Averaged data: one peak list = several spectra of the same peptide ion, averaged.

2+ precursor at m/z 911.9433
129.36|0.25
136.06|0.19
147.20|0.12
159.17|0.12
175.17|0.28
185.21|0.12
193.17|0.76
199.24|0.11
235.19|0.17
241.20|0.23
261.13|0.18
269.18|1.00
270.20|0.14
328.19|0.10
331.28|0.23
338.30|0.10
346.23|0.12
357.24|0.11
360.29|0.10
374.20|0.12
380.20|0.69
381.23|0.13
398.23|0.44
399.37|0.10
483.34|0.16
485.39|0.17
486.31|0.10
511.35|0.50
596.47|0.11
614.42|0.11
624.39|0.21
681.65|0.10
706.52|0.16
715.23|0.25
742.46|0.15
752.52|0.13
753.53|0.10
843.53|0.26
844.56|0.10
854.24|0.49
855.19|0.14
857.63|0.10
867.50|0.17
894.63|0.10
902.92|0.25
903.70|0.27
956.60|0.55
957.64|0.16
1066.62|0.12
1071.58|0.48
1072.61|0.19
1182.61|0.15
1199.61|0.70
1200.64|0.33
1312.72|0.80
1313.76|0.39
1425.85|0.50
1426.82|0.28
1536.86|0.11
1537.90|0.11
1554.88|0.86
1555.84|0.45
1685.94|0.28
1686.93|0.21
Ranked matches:
  HMEILQDLTQEFYR: 0.99
Elemental formula: C81H123N21O25S
Theoretical neutral mass: 1821.8720 Da
Cleavages seen: 13 of 13
Order not shown by the fragments: none
What each peak is: {"269.18": "b(2)", "1554.88": "y(12)", "1312.72": "y(10)", "1199.61": "y(9)", "380.20": "b(3)-H2O", "956.60": "y(7)", "1425.85": "y(11)", "511.35": "b(4)", "1071.58": "y(8)", "1555.84": "y(12) isotope", "398.23": "b(3)", "1313.76": "y(10) isotope", "1200.64": "y(9) isotope", "175.17": "y(1)", "1426.82": "y(11) isotope", "1685.94": "y(13)", "843.53": "y(6)", "902.92": "p-H2O++", "241.20": "a(2)", "1686.93": "y(13) isotope", "624.39": "b(5)", "136.06": "imm Y", "1072.61": "y(8) isotope", "485.39": "y(3)", "867.50": "b(7)", "957.64": "y(7) isotope", "483.34": "a(4)", "1182.61": "y(9)-NH3", "742.46": "y(5)", "752.52": "b(6)", "381.23": "b(3)-H2O isotope", "1537.90": "y(12)-NH3", "614.42": "y(4)", "1536.86": "y(12)-H2O", "338.30": "y(2)", "844.56": "y(6) isotope", "399.37": "b(3) isotope"}

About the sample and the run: The sample under study is from Zea mays. Peptides were fragmented with HCD. Expect fragment mass errors of up to 0.5 m/z.